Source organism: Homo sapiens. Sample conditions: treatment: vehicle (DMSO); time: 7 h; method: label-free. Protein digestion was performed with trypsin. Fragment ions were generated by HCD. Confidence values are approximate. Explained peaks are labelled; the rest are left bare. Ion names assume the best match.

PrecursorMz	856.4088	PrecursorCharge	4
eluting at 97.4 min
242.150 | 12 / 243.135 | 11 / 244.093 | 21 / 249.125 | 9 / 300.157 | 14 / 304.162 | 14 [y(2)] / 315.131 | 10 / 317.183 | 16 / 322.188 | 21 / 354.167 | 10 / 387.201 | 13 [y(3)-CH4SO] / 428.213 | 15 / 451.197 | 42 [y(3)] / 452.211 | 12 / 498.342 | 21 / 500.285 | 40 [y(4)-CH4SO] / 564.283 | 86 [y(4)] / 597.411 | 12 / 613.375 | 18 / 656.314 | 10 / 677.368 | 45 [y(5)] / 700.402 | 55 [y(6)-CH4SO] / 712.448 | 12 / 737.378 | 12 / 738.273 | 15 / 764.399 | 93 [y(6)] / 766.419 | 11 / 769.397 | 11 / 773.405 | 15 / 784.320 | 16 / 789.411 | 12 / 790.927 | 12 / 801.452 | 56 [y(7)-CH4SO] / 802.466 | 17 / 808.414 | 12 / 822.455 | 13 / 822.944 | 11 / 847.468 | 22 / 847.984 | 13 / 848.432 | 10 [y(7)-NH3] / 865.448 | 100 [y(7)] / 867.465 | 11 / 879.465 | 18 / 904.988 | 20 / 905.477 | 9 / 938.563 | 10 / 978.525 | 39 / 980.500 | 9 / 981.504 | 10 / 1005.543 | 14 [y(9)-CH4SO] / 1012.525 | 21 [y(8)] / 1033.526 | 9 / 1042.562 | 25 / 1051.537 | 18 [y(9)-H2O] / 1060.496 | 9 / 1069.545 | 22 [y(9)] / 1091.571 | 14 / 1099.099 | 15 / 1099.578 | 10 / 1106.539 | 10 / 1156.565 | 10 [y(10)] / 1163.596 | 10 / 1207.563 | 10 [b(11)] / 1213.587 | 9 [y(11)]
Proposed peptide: LSDQC(+57.02)TGLQGFLVFHSFGGGTGSGFTSLLM(+15.99)ER 90%
Calculated mass: 3421.6071 Da
Intensity explained: 50%
Bond coverage: 11 of 31
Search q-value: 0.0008
Protein's organism: Homo sapiens